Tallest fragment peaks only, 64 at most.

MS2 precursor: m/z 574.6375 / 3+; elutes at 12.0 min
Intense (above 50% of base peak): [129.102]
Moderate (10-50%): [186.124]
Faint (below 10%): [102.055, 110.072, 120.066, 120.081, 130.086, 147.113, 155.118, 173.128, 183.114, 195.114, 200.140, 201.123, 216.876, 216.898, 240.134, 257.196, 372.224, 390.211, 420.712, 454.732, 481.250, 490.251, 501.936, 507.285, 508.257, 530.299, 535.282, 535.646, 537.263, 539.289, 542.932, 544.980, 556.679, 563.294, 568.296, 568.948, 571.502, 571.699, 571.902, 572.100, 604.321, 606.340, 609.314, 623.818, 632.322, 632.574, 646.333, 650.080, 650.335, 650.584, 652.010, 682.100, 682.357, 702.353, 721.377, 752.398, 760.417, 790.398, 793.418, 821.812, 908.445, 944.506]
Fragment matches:
120.07	y1
606.34	y6
721.38	y7
609.31	b12++
752.40	b15++
102.06	y1-H2O
201.12	y2-H2O
240.13	b2-H2O
793.42	b16-NH3++
Putative IDs:
1. KEGGKATVETDTGKTVT, very likely
Modifications: none
Chemical formula: C71H124N20O29
Monoisotopic mass: 1720.8843 Da
Bond coverage: 5 of 16
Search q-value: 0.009
Stretches of unproven order: K1-T10, G13-T15

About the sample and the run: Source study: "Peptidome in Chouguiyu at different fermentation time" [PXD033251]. Source species: Siniperca chuatsi. Fish homogenised in 0.01 M HCl, ethanol precipitation of protein, desalting, lyophilisation, Oasis HLB and MCX cleanup; Easy-nLC 1200 C18 90 min gradient, Q Exactive HF-X positive mode, m/z 350-1500, data-dependent top-20 MS/MS. Recorded for this sample: material: fermented fish (Chouguiyu); treatment: spontaneous fermentation; time: 8 days fermentation; extract: peptide extract (0.01 M HCl, ethanol deproteinised). Undigested sample; no protease applied. The experiment used HCD for fragmentation.